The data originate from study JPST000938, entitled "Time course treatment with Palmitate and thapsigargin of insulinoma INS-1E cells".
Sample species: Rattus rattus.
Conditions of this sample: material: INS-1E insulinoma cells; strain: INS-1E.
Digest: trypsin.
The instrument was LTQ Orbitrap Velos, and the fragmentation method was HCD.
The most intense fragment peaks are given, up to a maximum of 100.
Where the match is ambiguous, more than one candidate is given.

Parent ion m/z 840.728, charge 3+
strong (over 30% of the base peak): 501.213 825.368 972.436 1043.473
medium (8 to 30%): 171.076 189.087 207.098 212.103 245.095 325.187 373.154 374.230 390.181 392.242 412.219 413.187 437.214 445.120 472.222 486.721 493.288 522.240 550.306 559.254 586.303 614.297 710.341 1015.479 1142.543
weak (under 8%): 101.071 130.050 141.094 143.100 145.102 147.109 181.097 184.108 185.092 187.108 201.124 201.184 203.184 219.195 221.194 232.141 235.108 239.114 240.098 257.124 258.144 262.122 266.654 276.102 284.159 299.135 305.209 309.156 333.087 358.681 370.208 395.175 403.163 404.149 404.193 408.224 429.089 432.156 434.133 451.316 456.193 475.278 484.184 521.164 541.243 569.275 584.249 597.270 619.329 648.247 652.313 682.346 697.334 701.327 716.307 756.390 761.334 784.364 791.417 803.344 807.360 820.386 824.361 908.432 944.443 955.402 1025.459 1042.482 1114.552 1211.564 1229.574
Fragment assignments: 101.071 (immonium Q) | 189.087 (y2-H2O) | 207.098 (y2) | 258.144 (int AVS) | 284.159 (int VSP) | 299.135 (int SPN) | 305.209 (intact tag) | 325.187 (int PNL) | 333.087 (int GC(+57.02)D) | 370.208 (int QQI) | 373.154 (int PM(+15.99)Q) | 392.242 (b1) | 412.219 (int SPNL) | 434.133 (int TGC(+57.02)D) | 472.222 (int PNLM(+15.99)) | 475.278 (b2-H2O) | 493.288 (b2) | 501.213 (int PM(+15.99)QQ) | 550.306 (b3) | 569.275 (int PNLM(+15.99)P) | 614.297 (int PM(+15.99)QQI) | 682.346 (a4) | 701.327 (int PM(+15.99)QQIS) | 710.341 (b4) | 716.307 (int PNLM(+15.99)PM(+15.99)) | 756.390 (y7-CH4SO) | 807.360 (b5-H2O) | 820.386 (y7) | 825.368 (b5) | 944.443 (a6) | 972.436 (b6) | 1015.479 (a7) | 1025.459 (b7-H2O) | 1043.473 (b7) | 1114.552 (a8) | 1142.543 (b8) | 1211.564 (b9-H2O) | 1229.574 (b9)
Matches:
1. (+304.21)-STGC(+57.02)DFAVSPNLM(+15.99)PM(+15.99)QQIST - 0.99
Modifications: an iTRAQ 8-plex tag on the N-terminus, carbamidomethylation on C4, oxidation on M13 and oxidation on M15
Elemental formula: C98[13C]7H170N27[15N]O37S3
Calculated mass: 2519.1649 Da
Share of listed intensity explained: 61%
Neutral mass: 2519.162 Da